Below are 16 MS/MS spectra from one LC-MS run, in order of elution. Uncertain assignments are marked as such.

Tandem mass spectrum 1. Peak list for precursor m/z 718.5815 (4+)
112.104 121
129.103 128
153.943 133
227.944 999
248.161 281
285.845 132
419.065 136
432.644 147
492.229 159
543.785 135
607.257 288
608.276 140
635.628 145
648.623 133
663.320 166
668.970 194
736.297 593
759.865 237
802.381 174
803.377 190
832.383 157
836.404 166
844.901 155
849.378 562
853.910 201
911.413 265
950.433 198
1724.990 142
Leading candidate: RKS[Dehydrated]SSSVQLMESSESTNTTIEDEDTK, probability 0.05; RKSS[Dehydrated]SSVQLMESSESTNTTIEDEDTK, probability 0.05; RKSSS[Dehydrated]SVQLMESSESTNTTIEDEDTK, probability 0.05; RKSSSS[Dehydrated]VQLMESSESTNTTIEDEDTK, probability 0.05
The doubt is over which residue is modified.
Measured neutral mass: 2870.297 Da
Peak labels for the first candidate: 129.103 (y1-18), 248.161 (y2), 492.229 (y4), 543.785 (b10^2), 607.257 (y5), 736.297 (y6), 759.865 (b14^2), 803.377 (b15^2), 844.901 (b16-18^2), 849.378 (y7), 853.910 (b16^2), 950.433 (y8)

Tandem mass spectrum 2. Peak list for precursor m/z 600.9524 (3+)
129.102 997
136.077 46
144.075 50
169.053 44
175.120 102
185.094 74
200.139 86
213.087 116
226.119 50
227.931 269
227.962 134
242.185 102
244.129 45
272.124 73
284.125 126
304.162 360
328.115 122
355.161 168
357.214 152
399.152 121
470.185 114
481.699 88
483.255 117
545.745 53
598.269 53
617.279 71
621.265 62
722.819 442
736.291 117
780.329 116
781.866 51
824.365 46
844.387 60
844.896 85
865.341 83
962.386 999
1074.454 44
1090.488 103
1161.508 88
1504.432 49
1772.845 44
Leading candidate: IKDPDAAKPEDW[Oxidation]DER, probability 0.75
Measured neutral mass: 1799.835 Da
Peak labels: 175.120 (y1), 185.094 (DP-28 internal), 200.139 (AK internal), 213.087 (DP internal), 242.185 (b2), 244.129 (KD internal), 284.125 (PDA internal), 304.162 (y2), 328.115 (DPD internal), 355.161 (PDAA internal), 357.214 (b3), 399.152 (DPDA internal), 481.699 (y7^2), 483.255 (PDAAK internal), 545.745 (y8^2), 621.265 (y4), 722.819 (y12^2), 736.291 (y5), 780.329 (y13^2), 844.387 (y14^2), 844.896 (y14^2 M+1), 865.341 (y6), 962.386 (y7), 1090.488 (y8), 1161.508 (y9)

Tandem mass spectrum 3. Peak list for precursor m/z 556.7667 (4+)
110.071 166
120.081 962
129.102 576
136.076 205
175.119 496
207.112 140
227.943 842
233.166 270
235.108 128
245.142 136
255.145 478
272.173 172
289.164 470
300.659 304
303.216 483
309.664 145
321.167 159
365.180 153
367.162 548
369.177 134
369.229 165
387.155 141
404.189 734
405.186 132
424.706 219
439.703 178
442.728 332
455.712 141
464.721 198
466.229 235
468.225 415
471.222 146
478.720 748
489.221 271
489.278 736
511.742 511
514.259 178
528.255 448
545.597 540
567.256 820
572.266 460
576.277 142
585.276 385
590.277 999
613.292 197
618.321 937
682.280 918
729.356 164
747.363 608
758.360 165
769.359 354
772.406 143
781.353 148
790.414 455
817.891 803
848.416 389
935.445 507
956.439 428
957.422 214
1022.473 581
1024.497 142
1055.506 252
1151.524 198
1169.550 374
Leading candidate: KGSSETPAT[Dehydrated]DVFSSTEEGEKR, probability 0.60; KGSSETPATD[Dehydrated]VFSSTEEGEKR, probability 0.30
The doubt is over which residue is modified.
Source protein: 26S proteasome non-ATPase regulatory subunit 12 (Psmd12, Q9D8W5)
Position in protein: 330-350
Measured neutral mass: 2223.038 Da
Peak labels for the first candidate: 120.081 (imm. F), 175.119 (y1), 207.112 (FS-28 internal), 235.108 (FS internal), 245.142 (y4^2), 255.145 (b3-18), 300.659 (y5-18^2), 303.216 (y2), 309.664 (y5^2), 365.180 (y6-18^2), 367.162 (PAT[Dehydrated]D internal), 369.177 (AT[Dehydrated]DV internal), 424.706 (y7^2), 466.229 (PAT[Dehydrated]DV internal), 468.225 (y8^2), 471.222 (b5-18), 478.720 (b10^2), 489.278 (y4), 511.742 (y9^2), 528.255 (b11^2), 545.597 (y15^3), 572.266 (b6-18), 576.277 (y10-18^2), 585.276 (y10^2), 590.277 (b6), 618.321 (y5), 729.356 (y6-18), 747.363 (y6), 758.360 (b8), 769.359 (y14^2), 817.891 (y15^2), 848.416 (y7), 935.445 (y8), 956.439 (b10), 1022.473 (y9), 1055.506 (b11), 1151.524 (y10-18), 1169.550 (y10)

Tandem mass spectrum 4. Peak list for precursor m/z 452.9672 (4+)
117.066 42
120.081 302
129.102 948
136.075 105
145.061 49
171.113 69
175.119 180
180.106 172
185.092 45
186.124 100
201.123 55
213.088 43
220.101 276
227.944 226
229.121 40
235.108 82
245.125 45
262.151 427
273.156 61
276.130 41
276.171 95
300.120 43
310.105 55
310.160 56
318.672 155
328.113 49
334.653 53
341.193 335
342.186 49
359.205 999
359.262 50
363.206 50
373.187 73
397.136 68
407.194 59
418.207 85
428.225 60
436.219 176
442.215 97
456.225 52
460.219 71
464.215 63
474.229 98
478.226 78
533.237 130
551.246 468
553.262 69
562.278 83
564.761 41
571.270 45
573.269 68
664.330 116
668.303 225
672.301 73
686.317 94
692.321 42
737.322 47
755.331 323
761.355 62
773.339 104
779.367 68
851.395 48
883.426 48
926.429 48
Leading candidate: SGKYDLDFKSPD[Dehydrated]DPSR, probability 0.55; SGKYDLDFKSPDD[Dehydrated]PSR, probability 0.30; SGKYDLDFKS[Dehydrated]PDDPSR, probability 0.05
The doubt is over which residue is modified.
Measured neutral mass: 1807.840 Da
Peak labels for the first candidate: 117.066 (a2), 120.081 (imm. F), 136.075 (imm. Y), 145.061 (b2), 175.119 (y1), 180.106 (y3^2), 185.092 (SP internal), 186.124 (GK internal), 201.123 (DL-28 internal), 213.088 (DP internal), 229.121 (DL internal), 245.125 (y2-17), 262.151 (y2), 273.156 (b3), 276.130 (b5^2), 276.171 (FK internal), 300.120 (DPS internal), 310.105 (PD[Dehydrated]D internal), 334.653 (y6^2), 341.193 (y3-18), 359.205 (y3), 363.206 (FKS internal), 397.136 (SPD[Dehydrated]D internal), 407.194 (KYD internal), 418.207 (b4-18), 436.219 (b4), 442.215 (y8^2), 456.225 (y4-18), 464.215 (GKYD internal), 474.229 (y4), 478.226 (DFKS internal), 533.237 (b5-18), 551.246 (b5), 562.278 (b10-18^2), 564.761 (y10-17^2), 573.269 (y10^2), 664.330 (b6), 668.303 (y6), 737.322 (y7-18), 755.331 (y7), 761.355 (b7-18), 779.367 (b7), 883.426 (y8), 926.429 (b8)

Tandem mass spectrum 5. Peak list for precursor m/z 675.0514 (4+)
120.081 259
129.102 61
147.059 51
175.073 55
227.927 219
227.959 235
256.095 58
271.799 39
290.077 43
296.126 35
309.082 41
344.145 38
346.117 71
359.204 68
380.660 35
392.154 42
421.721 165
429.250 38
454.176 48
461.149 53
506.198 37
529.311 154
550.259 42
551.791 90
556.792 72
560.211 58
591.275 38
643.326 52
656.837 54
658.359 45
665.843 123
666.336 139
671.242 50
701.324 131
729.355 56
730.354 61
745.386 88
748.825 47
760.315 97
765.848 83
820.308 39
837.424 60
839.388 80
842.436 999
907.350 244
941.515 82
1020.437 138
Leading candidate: no confident match
Measured neutral mass: 2696.176 Da

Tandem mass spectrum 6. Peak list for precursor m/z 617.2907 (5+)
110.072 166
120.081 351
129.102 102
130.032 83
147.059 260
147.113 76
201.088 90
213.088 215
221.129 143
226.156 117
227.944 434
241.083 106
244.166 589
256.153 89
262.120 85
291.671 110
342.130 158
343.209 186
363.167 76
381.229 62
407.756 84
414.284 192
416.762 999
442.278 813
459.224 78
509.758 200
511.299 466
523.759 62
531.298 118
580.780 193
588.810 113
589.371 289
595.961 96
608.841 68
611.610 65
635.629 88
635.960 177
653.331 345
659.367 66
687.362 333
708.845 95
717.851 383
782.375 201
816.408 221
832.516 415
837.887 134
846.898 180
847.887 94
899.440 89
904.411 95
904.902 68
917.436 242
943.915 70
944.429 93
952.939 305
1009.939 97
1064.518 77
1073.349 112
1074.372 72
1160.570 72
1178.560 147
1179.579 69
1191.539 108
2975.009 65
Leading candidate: RVSVC[Propionamide]AETFNPDEEEEDNDPRVVHPK, probability 0.75
Measured neutral mass: 3081.417 Da
Peak labels: 110.072 (imm. H), 120.081 (b2-17^2), 129.102 (y1-18), 147.113 (y1), 201.088 (AE internal), 213.088 (PD internal), 226.156 (y2-18), 244.166 (y2), 262.120 (FN internal), 342.130 (PDE internal), 343.209 (b3), 363.167 (TFN internal), 381.229 (y3), 414.284 (a4), 416.762 (y7^2), 442.278 (b4), 459.224 (b8^2), 523.759 (b9-18^2), 531.298 (y9^2), 580.780 (b10-18^2), 588.810 (y10^2), 635.629 (y16^3), 635.960 (y16^3 M+1), 653.331 (y11^2), 659.367 (a6), 687.362 (b6), 708.845 (y12-18^2), 717.851 (y12^2), 782.375 (y13^2), 816.408 (b7), 832.516 (y7), 837.887 (y14-18^2), 846.898 (y14^2), 899.440 (b8-18), 904.411 (y15^2), 944.429 (y16-17^2), 952.939 (y16^2), 1064.518 (b9), 1178.560 (b10)

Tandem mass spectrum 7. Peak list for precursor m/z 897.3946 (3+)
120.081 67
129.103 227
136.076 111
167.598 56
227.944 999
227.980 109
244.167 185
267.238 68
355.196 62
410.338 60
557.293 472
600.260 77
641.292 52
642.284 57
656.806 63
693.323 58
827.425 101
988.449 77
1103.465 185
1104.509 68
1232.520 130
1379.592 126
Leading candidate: YKDSAQKDDM[Oxidation]IFEDC[Carbamidomethyl]GN[Deamidated]VPSEPK, probability 0.85
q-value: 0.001
Source protein: Sodium/potassium-transporting ATPase subunit beta-1 (Atp1b1, P14094)
Position in protein: 112-134
Measured neutral mass: 2689.162 Da
Peak labels: 120.081 (imm. F), 129.103 (y1-18), 136.076 (imm. Y), 244.167 (y2), 355.196 (y3-18), 557.293 (y5), 693.323 (b6), 988.449 (y9), 1103.465 (y10), 1232.520 (y11), 1379.592 (y12)

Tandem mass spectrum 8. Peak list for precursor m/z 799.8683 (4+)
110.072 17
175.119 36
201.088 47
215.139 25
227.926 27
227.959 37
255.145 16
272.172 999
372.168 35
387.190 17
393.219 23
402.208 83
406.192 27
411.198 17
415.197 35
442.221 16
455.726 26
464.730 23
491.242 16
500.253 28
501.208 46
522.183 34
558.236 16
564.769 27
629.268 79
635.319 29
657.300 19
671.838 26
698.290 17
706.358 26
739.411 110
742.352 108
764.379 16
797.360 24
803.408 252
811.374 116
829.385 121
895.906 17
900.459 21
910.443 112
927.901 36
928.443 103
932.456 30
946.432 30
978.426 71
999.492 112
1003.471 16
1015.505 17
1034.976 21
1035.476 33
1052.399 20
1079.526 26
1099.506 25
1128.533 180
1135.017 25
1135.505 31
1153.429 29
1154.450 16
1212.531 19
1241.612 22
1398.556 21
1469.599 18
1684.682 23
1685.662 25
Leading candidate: C[Carbamidomethyl]DGVGRC[Carbamidomethyl]VGNYDNRGSFGELALM[Oxidation]YNTPR at M+2, probability 0.55
Measured neutral mass: 3195.444 Da (M+2 peak)
Peak labels: 175.119 (y1), 255.145 (y2-17), 272.172 (y2), 455.726 (y7^2), 491.242 (y8^2), 797.360 (y6), 910.443 (y7)

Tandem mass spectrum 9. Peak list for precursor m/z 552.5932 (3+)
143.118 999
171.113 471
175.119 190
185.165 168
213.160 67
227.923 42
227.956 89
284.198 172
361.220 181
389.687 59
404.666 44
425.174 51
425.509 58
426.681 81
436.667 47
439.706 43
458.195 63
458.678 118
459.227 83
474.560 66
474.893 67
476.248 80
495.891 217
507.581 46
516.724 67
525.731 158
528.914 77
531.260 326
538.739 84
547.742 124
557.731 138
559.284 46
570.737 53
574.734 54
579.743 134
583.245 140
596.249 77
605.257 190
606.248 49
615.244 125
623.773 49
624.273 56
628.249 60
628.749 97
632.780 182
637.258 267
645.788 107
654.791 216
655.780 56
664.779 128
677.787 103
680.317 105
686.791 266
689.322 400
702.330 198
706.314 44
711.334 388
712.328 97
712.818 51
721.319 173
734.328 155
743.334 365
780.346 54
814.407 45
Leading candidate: AVLVDLEPGTM[Oxidation]DSVR with a calcium ion in place of two protons (+37.947 Da); the site is not settled, probability 0.80; AVLVDLEP[Oxidation]GTMDSVR with a calcium ion in place of two protons (+37.947 Da) (unlocalised), probability 0.05
The doubt is over which residue is modified.
Measured neutral mass: 1654.758 Da
Peak labels for the first candidate: 143.118 (a2), 171.113 (b2), 175.119 (y1), 185.165 (VL-28 internal), 213.160 (VL internal), 284.198 (b3), 361.220 (y3), 439.706 (y8^2), 458.195 (y12^3), 476.248 (y4), 495.891 (y13^3), 528.914 (y14^3), 531.260 (precursor-64^3), 559.284 (y5-64), 605.257 (y11-64^2), 628.249 (y11-18^2), 628.749 (y11-17^2), 637.258 (y11^2), 654.791 (y12-64^2), 677.787 (y12-18^2), 686.791 (y12^2), 706.314 (y6-18), 711.334 (y13-64^2), 734.328 (y13-18^2), 743.334 (y13^2), 814.407 (y8-64)

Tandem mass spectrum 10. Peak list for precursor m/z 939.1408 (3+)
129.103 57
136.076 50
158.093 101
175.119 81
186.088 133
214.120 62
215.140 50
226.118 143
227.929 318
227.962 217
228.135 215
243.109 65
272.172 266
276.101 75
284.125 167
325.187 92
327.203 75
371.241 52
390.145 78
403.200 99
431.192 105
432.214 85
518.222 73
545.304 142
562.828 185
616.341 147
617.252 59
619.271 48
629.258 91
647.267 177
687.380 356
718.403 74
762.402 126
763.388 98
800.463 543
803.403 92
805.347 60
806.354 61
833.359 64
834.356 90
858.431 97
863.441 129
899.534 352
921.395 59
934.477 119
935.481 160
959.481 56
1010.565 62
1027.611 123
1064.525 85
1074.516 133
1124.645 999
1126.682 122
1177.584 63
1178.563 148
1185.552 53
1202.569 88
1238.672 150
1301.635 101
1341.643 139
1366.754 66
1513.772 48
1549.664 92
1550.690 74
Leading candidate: NASNTEKLTDQVM[Oxidation]QNPQVLAALQER at M+1, probability 0.99
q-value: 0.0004
Measured neutral mass: 2814.401 Da (M+1 peak)
Peak labels: 158.093 (a2), 175.119 (y1), 186.088 (b2), 215.140 (LT internal), 226.118 (PQ internal), 228.135 (QV internal), 243.109 (QN internal), 276.101 (M[Oxidation]Q internal), 325.187 (PQV internal), 390.145 (M[Oxidation]QN internal), 432.214 (y3), 545.304 (y4), 562.828 (y10^2), 616.341 (y5), 617.252 (b6), 687.380 (y6), 800.463 (y7), 858.431 (b8), 899.534 (y8), 959.481 (b9), 1010.565 (y9-17), 1064.525 (b19^2), 1074.516 (b10), 1124.645 (y10), 1185.552 (b11-17), 1202.569 (b11), 1238.672 (y11), 1301.635 (b12), 1366.754 (y12), 1513.772 (y13)

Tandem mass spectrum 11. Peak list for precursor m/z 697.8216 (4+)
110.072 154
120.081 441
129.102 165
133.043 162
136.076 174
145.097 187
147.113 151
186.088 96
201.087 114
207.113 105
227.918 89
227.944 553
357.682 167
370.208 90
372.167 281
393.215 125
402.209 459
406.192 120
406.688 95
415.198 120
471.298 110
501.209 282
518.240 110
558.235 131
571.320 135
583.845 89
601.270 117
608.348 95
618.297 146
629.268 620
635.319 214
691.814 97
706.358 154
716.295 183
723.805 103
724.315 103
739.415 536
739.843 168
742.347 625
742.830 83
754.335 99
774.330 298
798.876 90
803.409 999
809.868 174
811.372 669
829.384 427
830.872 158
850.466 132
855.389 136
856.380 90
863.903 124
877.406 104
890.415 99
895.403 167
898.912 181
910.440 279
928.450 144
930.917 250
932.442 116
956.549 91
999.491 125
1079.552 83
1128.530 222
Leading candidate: unidentified
Measured neutral mass: 2787.257 Da

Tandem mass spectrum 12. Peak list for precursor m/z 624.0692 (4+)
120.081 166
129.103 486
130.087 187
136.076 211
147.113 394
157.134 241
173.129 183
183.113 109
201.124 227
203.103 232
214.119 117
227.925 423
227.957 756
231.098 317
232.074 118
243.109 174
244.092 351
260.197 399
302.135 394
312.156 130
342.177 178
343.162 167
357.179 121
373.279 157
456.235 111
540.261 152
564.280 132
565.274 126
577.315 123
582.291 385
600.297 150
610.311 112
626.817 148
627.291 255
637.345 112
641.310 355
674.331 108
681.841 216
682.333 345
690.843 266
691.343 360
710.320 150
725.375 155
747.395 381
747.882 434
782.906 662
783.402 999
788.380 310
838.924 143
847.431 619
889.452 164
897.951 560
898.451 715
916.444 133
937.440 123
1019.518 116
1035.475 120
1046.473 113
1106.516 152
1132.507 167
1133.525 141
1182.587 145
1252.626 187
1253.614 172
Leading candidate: not identified
Measured neutral mass: 2492.248 Da

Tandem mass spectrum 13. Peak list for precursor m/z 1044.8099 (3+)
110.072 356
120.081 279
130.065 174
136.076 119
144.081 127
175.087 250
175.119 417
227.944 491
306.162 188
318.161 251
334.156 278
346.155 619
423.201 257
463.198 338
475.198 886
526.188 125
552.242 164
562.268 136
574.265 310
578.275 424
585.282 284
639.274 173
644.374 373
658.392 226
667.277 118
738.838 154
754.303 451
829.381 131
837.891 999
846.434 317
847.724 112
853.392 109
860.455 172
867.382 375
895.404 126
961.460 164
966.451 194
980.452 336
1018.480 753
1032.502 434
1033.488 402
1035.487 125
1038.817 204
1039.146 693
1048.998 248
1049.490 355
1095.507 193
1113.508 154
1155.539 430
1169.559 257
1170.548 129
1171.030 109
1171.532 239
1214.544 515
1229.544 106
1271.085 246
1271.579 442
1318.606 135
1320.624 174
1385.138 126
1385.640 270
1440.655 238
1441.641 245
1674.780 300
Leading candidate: FWEVISDEH[Oxidation]GIDPTGTYHGDSDLQLER, probability 0.20; FWEVISDEHGIDP[Oxidation]TGTYHGDSDLQLER, probability 0.15
The doubt is over which residue is modified.
Measured neutral mass: 3131.408 Da
Peak labels for the first candidate: 110.072 (imm. H), 120.081 (imm. F), 136.076 (imm. Y), 175.119 (y1), 306.162 (a2), 334.156 (b2), 463.198 (b3), 562.268 (b4), 585.282 (y10^2), 658.392 (y5), 860.455 (y7), 1032.502 (y9), 1038.817 (precursor-18^3), 1039.146 (precursor-17^3), 1169.559 (y10), 1229.544 (y22^2)

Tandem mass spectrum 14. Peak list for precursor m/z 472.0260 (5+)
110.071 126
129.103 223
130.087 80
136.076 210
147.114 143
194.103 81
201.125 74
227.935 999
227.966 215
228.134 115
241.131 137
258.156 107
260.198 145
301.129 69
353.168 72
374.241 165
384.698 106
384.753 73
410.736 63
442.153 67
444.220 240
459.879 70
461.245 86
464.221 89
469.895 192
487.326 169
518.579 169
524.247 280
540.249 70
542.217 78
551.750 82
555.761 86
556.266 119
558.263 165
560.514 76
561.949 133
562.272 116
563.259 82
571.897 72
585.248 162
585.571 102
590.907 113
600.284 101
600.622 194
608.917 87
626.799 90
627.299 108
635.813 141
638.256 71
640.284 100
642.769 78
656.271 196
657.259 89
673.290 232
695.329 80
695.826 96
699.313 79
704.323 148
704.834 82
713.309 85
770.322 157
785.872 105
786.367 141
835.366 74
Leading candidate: TREGNDLYHEMIESGVINLK + a calcium ion in place of two protons (+37.947 Da) (site open), probability 0.90
Measured neutral mass: 2355.094 Da
Peak labels: 110.071 (imm. H), 129.103 (y1-18), 130.087 (y1-17), 136.076 (imm. Y), 147.114 (y1), 194.103 (b3^2), 228.134 (IN internal), 241.131 (b2-17), 258.156 (b2), 260.198 (y2), 301.129 (YH internal), 374.241 (y3), 444.220 (b4), 469.895 (y12^3), 487.326 (y4), 524.247 (y13^3), 540.249 (b5-18), 558.263 (b5), 561.949 (y14^3), 571.897 (b14^3), 590.907 (b15^3), 600.284 (y15^3), 600.622 (y15^3 M+1), 626.799 (y11-18^2), 627.299 (y11-17^2), 635.813 (y11^2), 656.271 (b6-17), 673.290 (b6), 695.329 (y12-18^2), 695.826 (y12-17^2), 785.872 (y13^2), 786.367 (b7)

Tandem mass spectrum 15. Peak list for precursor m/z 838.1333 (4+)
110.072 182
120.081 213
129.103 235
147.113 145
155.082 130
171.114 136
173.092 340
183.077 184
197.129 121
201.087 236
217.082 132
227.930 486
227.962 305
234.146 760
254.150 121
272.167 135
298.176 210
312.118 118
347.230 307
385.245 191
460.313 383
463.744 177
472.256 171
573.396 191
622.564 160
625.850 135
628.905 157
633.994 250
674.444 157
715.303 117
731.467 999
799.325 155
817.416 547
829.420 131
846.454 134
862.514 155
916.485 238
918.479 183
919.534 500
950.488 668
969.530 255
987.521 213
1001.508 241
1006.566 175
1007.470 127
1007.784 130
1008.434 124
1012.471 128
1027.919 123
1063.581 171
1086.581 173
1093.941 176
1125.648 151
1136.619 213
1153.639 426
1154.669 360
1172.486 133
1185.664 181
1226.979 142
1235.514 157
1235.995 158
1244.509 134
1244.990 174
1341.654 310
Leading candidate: ESESC[Carbamidomethyl]DC[Carbamidomethyl]LQGFQLTHSLGGGTGSGMGTLLISK with a sodium ion in place of a proton (+21.982 Da) (unlocalised), probability 0.40
Measured neutral mass: 3348.504 Da
Peak labels: 110.072 (imm. H), 120.081 (imm. F), 129.103 (y1-18), 147.113 (y1), 217.082 (b2), 234.146 (y2), 347.230 (y3), 385.245 (GTLL internal), 460.313 (y4), 573.396 (y5), 674.444 (y6), 731.467 (y7), 862.514 (y8), 919.534 (y9), 1006.566 (y10), 1027.919 (b18-17^2), 1063.581 (y11), 1172.486 (b22^2), 1235.514 (b24-18^2), 1235.995 (b24-17^2), 1244.509 (b24^2)

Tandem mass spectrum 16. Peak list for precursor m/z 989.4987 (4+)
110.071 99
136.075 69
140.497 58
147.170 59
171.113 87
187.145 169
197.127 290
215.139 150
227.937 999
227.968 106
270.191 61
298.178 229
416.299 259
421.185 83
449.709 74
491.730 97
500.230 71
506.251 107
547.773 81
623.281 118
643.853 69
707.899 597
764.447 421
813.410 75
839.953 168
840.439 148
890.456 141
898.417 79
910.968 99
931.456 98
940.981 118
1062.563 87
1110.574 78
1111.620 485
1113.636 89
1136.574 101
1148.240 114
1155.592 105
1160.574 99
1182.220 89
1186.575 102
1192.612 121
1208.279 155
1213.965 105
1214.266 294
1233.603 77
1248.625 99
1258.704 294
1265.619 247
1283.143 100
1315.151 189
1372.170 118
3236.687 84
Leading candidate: LTTPTYGDLNHLVSATM[Oxidation]SGVTTC[Trioxidation]LRFPGQLNADLRK, probability 0.40
Measured neutral mass: 3953.966 Da
Peak labels: 110.071 (imm. H), 136.075 (imm. Y), 187.145 (a2), 197.127 (b2-18), 215.139 (b2), 270.191 (LR internal), 298.178 (b3-18), 416.299 (y3), 421.185 (C[Trioxidation]LR internal), 707.899 (y12^2), 764.447 (y13^2), 839.953 (y14^2), 890.456 (y15^2), 940.981 (y16^2), 1062.563 (y19^2), 1111.620 (y10), 1186.575 (y21^2), 1258.704 (y11), 1265.619 (y23^2), 1315.151 (y24^2)

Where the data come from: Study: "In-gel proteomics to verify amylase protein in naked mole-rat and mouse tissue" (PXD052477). Species listed for the study: Mus musculus and Heterocephalus glaber. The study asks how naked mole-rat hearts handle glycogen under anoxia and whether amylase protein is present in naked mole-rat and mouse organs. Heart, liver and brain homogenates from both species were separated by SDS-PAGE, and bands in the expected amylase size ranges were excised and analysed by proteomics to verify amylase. Tissue homogenized in RIPA, SDS-PAGE, gel bands (22-65 kDa) excised, reduced, alkylated, trypsin digested, StageTip cleanup; nanoLC C18 on Orbitrap Exploris 480 with FAIMS (-40/-60 V), DDA top 12. The sample: extract: in-gel tryptic digest. Enzymatic digestion was performed using trypsin. The mass spectrometer used was Orbitrap Exploris 480, with HCD as the fragmentation method.